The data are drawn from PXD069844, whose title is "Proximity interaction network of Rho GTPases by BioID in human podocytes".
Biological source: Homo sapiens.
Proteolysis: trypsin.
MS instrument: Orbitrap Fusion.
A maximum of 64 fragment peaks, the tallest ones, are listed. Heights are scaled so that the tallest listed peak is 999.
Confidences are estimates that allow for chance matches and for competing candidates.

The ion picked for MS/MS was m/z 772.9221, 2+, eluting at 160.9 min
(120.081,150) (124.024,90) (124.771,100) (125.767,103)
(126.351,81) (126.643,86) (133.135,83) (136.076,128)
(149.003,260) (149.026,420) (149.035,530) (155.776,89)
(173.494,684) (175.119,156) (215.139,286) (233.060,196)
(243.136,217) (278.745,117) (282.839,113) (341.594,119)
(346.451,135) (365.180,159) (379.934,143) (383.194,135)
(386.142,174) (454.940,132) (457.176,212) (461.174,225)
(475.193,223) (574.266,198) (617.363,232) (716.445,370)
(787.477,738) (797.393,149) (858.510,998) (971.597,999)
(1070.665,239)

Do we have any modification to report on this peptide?
Yes, modified as follows: carboxymethylation on C3.

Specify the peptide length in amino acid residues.
It has 14 residues.

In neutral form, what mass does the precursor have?
1543.830 Da, from (m/z − 1.00728) × 2.

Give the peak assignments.
175.12,y(1) +R
617.36,y(5)
716.45,y(6) +V
787.48,y(7) +A
858.51,y(8) +A
971.60,y(9) +L
1070.67,y(10) +V
243.14,b(2) +EI
475.19,b(4) +C(+58.01)A
574.27,b(5) +V
386.14,b(3)-H2O
457.18,b(4)-H2O
215.14,a(2)
233.06,internal-C(+58.01)A

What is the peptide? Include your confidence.
EIC(+58.01)AVLAAVTEVIR - 99%